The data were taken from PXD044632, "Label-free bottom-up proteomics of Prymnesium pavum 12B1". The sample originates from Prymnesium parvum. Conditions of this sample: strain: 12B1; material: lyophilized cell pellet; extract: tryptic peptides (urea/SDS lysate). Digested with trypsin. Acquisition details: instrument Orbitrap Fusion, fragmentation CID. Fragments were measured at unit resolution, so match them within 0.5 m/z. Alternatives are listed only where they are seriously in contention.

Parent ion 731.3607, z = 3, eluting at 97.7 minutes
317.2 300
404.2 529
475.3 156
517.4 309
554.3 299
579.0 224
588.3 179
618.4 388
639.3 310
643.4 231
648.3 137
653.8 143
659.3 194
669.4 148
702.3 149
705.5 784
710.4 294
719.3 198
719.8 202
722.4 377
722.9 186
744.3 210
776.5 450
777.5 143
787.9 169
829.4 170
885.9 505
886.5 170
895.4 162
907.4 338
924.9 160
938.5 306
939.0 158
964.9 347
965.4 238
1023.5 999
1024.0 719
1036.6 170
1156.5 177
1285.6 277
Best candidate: NQTPISSEEGLEMASTISAVK
Match probability: 0.99
PTMs: none
Molecular formula: C91H154N24O36S
Matched intensity: 70%
Cleavages seen: 11 of 20
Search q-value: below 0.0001
From protein: Uncharacterized protein (AB1Y20_012875, A0AB34ILZ6)
Position in protein: 136-156
Residues whose order the peaks leave open: N1-T3, P4-I5, S6-L11, A19-V20
Fragment ions:
317.2 300 y3
404.2 529 y4
475.3 156 ?
517.4 309 y5
554.3 299 b5
579.0 224 b11++
588.3 179 ?
618.4 388 y6
639.3 310 ?
643.4 231 b12++
648.3 137 ?
653.8 143 ?
659.3 194 y13-H2O++
669.4 148 ?
702.3 149 ?
705.5 784 y7
710.4 294 b7-H2O
719.3 198 ?
719.8 202 ?
722.4 377 ?
722.9 186 ?
744.3 210 b14++
776.5 450 y8
777.5 143 y8 13C
787.9 169 b15++
829.4 170 a8 or b16-H2O++
885.9 505 b17-H2O++
886.5 170 ?
895.4 162 b17++
907.4 338 y9
924.9 160 y18++
938.5 306 b18++
939.0 158 ?
964.9 347 b19-H2O++
965.4 238 ?
1023.5 999 b20++
1024.0 719 ?
1036.6 170 y10
1156.5 177 b11
1285.6 277 b12